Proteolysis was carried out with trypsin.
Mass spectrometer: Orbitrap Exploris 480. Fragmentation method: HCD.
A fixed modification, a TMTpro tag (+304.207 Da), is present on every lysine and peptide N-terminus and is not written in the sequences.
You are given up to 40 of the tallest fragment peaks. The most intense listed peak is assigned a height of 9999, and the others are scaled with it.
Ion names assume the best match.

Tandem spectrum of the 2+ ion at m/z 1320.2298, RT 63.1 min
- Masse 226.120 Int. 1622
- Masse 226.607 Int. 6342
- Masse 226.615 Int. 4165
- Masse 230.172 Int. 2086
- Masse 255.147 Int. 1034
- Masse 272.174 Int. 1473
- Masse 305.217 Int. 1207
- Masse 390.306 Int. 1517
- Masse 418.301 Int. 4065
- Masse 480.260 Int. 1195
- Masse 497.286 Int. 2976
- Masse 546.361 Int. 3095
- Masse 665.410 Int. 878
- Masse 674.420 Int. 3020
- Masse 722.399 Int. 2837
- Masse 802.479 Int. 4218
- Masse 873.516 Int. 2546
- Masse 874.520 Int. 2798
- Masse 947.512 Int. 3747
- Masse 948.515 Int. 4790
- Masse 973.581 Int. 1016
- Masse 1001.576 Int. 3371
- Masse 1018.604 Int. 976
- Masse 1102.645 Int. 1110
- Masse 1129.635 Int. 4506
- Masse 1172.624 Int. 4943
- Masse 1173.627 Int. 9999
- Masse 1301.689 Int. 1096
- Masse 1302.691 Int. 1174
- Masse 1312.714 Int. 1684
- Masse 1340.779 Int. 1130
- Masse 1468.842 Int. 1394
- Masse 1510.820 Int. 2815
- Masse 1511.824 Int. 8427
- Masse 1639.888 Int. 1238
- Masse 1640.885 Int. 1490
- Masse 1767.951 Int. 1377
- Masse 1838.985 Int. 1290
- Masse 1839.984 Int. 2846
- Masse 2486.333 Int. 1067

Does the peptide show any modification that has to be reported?
Modifications to report: none.

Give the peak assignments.
226.120 [internal-QP]; 255.147 [y(2)-NH3]; 272.174 [y(2)]; 305.217 [tag ion]; 390.306 [a(1)]; 418.301 [b(1)]; 480.260 [y(4)-NH3]; 497.286 [y(4)]; 546.361 [b(2)]; 674.420 [b(3)]; 722.399 [y(6)]; 802.479 [b(4)]; 873.516 [b(5)]; 874.520 [b(5) isotope]; 947.512 [y(8)]; 973.581 [a(6)]; 1001.576 [b(6)]; 1129.635 [b(7)]; 1172.624 [y(10)]; 1510.820 [y(13)]

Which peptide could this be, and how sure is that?
LQQQAQQPLQPQPQPQPQPR
How sure: 0.99

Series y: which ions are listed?
y2, y4, y6, y8, y10 and y13.

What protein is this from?
Integrator complex subunit 7 (Ints7, A0A0R4J0E4), residues 941 to 960.

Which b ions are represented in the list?
b1, b2, b3, b4, b5, b6 and b7.